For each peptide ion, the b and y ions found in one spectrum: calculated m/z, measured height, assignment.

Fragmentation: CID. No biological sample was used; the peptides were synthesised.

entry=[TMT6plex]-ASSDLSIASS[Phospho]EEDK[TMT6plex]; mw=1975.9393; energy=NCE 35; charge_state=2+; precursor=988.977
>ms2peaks
301.207 (int. 5) = b1
376.276 (int. 71) = y1
388.239 (int. 6) = b2
475.271 (int. 5) = b3
491.303 (int. 14) = y2
590.298 (int. 100) = b4
620.345 (int. 16) = y3
637.789 (int. 1) = y9++
694.331 (int. 1) = y10++
703.382 (int. 35) = b5
749.388 (int. 36) = y4
751.845 (int. 2) = y11++
790.414 (int. 31) = b6
795.361 (int. 3) = y12++
838.877 (int. 3) = y13++
903.498 (int. 59) = b7
916.386 (int. 25) = y5
974.536 (int. 49) = b8
1003.418 (int. 3) = y6
1061.568 (int. 15) = b9
1074.455 (int. 26) = y7
1187.539 (int. 9) = y8
1228.566 (int. 1) = b10
1274.571 (int. 14) = y9
1357.609 (int. 1) = b11
1387.656 (int. 28) = y10
1486.651 (int. 18) = b12
1502.682 (int. 4) = y11
1589.714 (int. 1) = y12
1601.678 (int. 21) = b13
1676.747 (int. 4) = y13

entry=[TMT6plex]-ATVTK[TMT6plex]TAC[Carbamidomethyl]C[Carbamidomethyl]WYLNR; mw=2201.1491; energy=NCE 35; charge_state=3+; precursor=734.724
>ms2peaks
289.162 (int. 3) = y2
301.207 (int. 12) = b1
376.198 (int. 13) = y5++
402.255 (int. 15) = b2
480.318 (int. 20) = b5++
501.323 (int. 10) = b3
530.842 (int. 28) = b6++
536.229 (int. 3) = y7++
565.309 (int. 15) = y4
566.361 (int. 35) = b7++
571.747 (int. 3) = y8++
602.371 (int. 10) = b4
622.271 (int. 3) = y9++
646.376 (int. 28) = b8++
726.391 (int. 27) = b9++
751.389 (int. 15) = y5
800.900 (int. 8) = y10++
819.431 (int. 58) = b10++
851.424 (int. 25) = y11++
900.963 (int. 100) = b11++
911.419 (int. 8) = y6
951.482 (int. 45) = y13++
957.505 (int. 38) = b12++
959.629 (int. 5) = b5
1014.526 (int. 40) = b13++
1071.450 (int. 15) = y7
1131.714 (int. 2) = b7
1142.487 (int. 12) = y8
1243.535 (int. 13) = y9

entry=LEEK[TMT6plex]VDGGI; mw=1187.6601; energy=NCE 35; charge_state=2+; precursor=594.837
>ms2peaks
189.123 (int. 3) = y2
243.134 (int. 14) = b2
246.145 (int. 9) = y3
361.172 (int. 21) = y4
365.221 (int. 7) = b4++
372.177 (int. 6) = b3
409.253 (int. 1) = y6++
414.755 (int. 8) = b5++
460.240 (int. 16) = y5
472.269 (int. 58) = b6++
473.774 (int. 24) = y7++
500.779 (int. 35) = b7++
529.290 (int. 100) = b8++
538.295 (int. 29) = y8++
729.434 (int. 30) = b4
817.498 (int. 14) = y6
828.503 (int. 64) = b5
943.530 (int. 34) = b6
946.541 (int. 20) = y7
1000.551 (int. 5) = b7
1057.573 (int. 3) = b8

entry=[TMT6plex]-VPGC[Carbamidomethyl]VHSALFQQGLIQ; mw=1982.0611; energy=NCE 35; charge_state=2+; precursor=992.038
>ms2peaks
329.239 (int. 6) = b1
519.274 (int. 2) = b8++
558.325 (int. 2) = y5
575.816 (int. 7) = b9++
643.344 (int. 1) = b4
649.350 (int. 4) = b10++
686.383 (int. 2) = y6
713.379 (int. 12) = b11++
742.412 (int. 4) = b5
777.408 (int. 23) = b12++
805.919 (int. 48) = b13++
827.922 (int. 2) = y15++
833.452 (int. 2) = y7
862.461 (int. 100) = b14++
879.471 (int. 8) = b6
919.003 (int. 59) = b15++
946.536 (int. 2) = y8
966.503 (int. 4) = b7
1037.540 (int. 6) = b8
1104.605 (int. 1) = y10
1150.624 (int. 13) = b9
1241.664 (int. 2) = y11
1297.693 (int. 12) = b10
1425.751 (int. 8) = b11
1553.810 (int. 2) = b12
1654.837 (int. 9) = y15

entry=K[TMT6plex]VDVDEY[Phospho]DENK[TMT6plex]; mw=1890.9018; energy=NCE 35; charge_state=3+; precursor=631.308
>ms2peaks
229.170 (int. 1) = b2++
245.663 (int. 3) = y2++
286.684 (int. 2) = b3++
310.184 (int. 2) = y3++
336.218 (int. 1) = b4++
367.698 (int. 2) = y4++
376.276 (int. 38) = y1
393.732 (int. 2) = b5++
457.334 (int. 5) = b2
458.253 (int. 11) = b6++
489.213 (int. 9) = y5++
490.319 (int. 19) = y2
553.734 (int. 13) = y6++
572.361 (int. 11) = b3
579.768 (int. 20) = b7++
611.247 (int. 100) = y7++
619.361 (int. 51) = y3
637.281 (int. 2) = b8++
660.782 (int. 6) = y8++
671.429 (int. 6) = b4
701.802 (int. 18) = b9++
718.295 (int. 5) = y9++
734.388 (int. 5) = y4
758.824 (int. 7) = b10++
767.829 (int. 5) = y10++
786.456 (int. 6) = b5
915.498 (int. 4) = b6
977.418 (int. 3) = y5
1106.460 (int. 5) = y6

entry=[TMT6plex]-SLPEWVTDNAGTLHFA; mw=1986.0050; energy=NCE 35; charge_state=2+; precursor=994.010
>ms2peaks
317.202 (int. 4) = b1
374.182 (int. 11) = y3
430.286 (int. 16) = b2
487.266 (int. 2) = y4
588.314 (int. 1) = y5
645.336 (int. 4) = y6
656.382 (int. 18) = b4
716.373 (int. 4) = y7
830.416 (int. 19) = y8
842.461 (int. 17) = b5
875.952 (int. 100) = b14++
941.529 (int. 41) = b6
945.442 (int. 4) = y9
949.486 (int. 68) = b15++
1042.577 (int. 9) = b7
1046.490 (int. 9) = y10
1145.559 (int. 4) = y11
1157.604 (int. 41) = b8
1271.647 (int. 10) = b9
1331.638 (int. 6) = y12
1342.684 (int. 14) = b10
1399.706 (int. 5) = b11
1500.753 (int. 13) = b12
1557.733 (int. 15) = y14
1613.837 (int. 28) = b13
1670.817 (int. 2) = y15

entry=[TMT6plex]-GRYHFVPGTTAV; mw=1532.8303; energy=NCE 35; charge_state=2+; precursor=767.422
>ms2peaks
443.293 (int. 3) = b2
464.748 (int. 1) = y9++
495.280 (int. 20) = b6++
543.806 (int. 7) = b7++
545.293 (int. 59) = y6
546.280 (int. 12) = y10++
572.317 (int. 5) = b8++
606.356 (int. 5) = b3
622.841 (int. 9) = b9++
624.330 (int. 2) = y11++
644.361 (int. 13) = y7
673.364 (int. 29) = b10++
708.883 (int. 63) = b11++
743.415 (int. 9) = b4
890.483 (int. 15) = b5
928.489 (int. 2) = y9
989.552 (int. 100) = b6
1091.552 (int. 2) = y10
1143.626 (int. 1) = b8
1244.674 (int. 1) = b9

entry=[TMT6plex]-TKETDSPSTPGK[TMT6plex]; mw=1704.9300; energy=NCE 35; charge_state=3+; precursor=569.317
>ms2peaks
217.152 (int. 1) = y2++
230.160 (int. 4) = b2++
265.679 (int. 24) = y3++
316.202 (int. 3) = y4++
331.218 (int. 1) = b1
345.205 (int. 3) = b4++
359.718 (int. 3) = y5++
376.276 (int. 5) = y1
402.719 (int. 2) = b5++
408.245 (int. 29) = y6++
433.297 (int. 13) = y2
446.235 (int. 8) = b6++
451.761 (int. 7) = y7++
459.313 (int. 1) = b2
494.761 (int. 4) = b7++
509.274 (int. 2) = y8++
530.350 (int. 100) = y3
538.277 (int. 20) = b8++
559.798 (int. 92) = y9++
588.355 (int. 4) = b3
588.801 (int. 79) = b9++
624.319 (int. 2) = y10++
631.398 (int. 9) = y4
637.327 (int. 3) = b10++
665.838 (int. 3) = b11++
688.367 (int. 2) = y11++
689.403 (int. 5) = b4
718.430 (int. 6) = y5
804.430 (int. 8) = b5
815.482 (int. 6) = y6
891.462 (int. 20) = b6
1075.547 (int. 1) = b8
1176.595 (int. 7) = b9